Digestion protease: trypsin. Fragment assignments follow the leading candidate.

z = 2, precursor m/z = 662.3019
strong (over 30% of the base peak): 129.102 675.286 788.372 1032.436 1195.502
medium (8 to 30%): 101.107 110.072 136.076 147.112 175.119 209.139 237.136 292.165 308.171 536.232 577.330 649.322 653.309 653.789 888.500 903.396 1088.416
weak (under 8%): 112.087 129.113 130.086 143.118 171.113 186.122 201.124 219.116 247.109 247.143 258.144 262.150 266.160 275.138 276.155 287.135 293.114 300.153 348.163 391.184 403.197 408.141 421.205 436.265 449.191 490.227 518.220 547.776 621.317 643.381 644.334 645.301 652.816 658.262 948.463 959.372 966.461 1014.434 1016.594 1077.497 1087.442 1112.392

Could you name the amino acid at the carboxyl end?
It is arginine (R).

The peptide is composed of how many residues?
10 residues long.

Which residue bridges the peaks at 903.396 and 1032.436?
The gap comes to 129.040. The residue that fits is glutamate (E), residue mass 129.043.

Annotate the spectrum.
175.119 y1 +R, 449.191 y3 +NC[+57.0215], 675.286 y5 +PE, 788.372 y6 +L, 903.396 y7 +D, 1032.436 y8 +E, 1195.502 y9 +Y, 292.165 b2 +KY, 421.205 b3 +E, 536.232 b4 +D, 649.322 b5 +L, 658.262 y5-NH3, 1014.434 y8-H2O, 275.138 b2-NH3, 403.197 b3-H2O, 518.220 b4-H2O, 101.107 a1, 653.789 prec-NH3 2+, 293.114 int. YE, 408.141 int. YED, 112.087 immonium R-NH3, 129.113 immonium R, 136.076 immonium Y

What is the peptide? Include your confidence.
#1 KYEDLPENC[+57.0215]R [secure, 99%]

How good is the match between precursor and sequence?
m/z calculated: 662.3035. Resulting error: -2.5 ppm.

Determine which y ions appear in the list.
y1, y3, y5, y6, y7, y8 and y9.

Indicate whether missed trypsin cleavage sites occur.
The chain stayed uncut after K1, which makes 1.